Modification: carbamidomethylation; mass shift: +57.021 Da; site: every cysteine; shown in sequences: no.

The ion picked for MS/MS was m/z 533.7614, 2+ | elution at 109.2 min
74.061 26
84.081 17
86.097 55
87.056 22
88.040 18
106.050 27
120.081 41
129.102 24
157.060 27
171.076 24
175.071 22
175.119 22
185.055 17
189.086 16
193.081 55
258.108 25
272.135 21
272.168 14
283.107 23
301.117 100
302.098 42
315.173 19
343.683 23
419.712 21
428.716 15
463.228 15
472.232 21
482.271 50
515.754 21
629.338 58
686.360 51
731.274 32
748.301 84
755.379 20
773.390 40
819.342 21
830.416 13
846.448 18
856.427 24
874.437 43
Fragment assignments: immonium T 74.061, immonium L/I 86.097, y1-H2O 88.040, y1 106.050, immonium F 120.081, internal ST-H2O 171.076, y2-H2O 175.071, internal ST 189.086, y2 193.081, b2 272.135, b5++ 315.173, b6++ 343.683, b8-H2O++ 428.716, b9-H2O++ 472.232, b4 482.271, b5 629.338, b6 686.360, b7-H2O 755.379, b7 773.390, a8 846.448, b8-H2O 856.427, b8 874.437
Peptide call: RDPLFGSTSS (very high, 99%)
Modified residues: none | Chemical formula: C45H71N13O17 | Theoretical neutral mass: 1065.5091 Da | Share of listed intensity explained: 56% | Cleavages seen: 7 of 9

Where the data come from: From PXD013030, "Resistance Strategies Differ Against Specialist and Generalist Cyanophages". Sample conditions: organism: Synechococcus; treatment: cyanophage infection. Digestion of the proteins employed trypsin. Fragment spectra were generated by HCD and measured on Q Exactive.